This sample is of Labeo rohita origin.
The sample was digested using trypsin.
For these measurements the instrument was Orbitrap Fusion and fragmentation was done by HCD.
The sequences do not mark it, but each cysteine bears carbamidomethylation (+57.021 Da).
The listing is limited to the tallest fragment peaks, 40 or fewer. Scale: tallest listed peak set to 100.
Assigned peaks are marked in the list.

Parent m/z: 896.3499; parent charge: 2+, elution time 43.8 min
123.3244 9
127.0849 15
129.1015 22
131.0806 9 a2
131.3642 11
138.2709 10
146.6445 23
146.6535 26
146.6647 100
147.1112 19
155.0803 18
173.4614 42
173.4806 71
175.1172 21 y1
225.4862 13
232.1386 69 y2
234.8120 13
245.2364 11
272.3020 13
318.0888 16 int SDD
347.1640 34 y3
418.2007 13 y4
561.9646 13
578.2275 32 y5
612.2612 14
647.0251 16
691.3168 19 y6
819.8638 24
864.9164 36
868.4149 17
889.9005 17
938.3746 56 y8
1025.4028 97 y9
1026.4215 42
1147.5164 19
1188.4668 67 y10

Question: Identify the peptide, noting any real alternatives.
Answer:
  ASSDDQYSSCLCAN(+0.98)GR	almost certain

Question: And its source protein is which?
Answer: Alpha-2-macroglobulin-like protein (ROHU_006372, A0A498N081), residues 893 to 908; number of other genes with the same peptide: 13.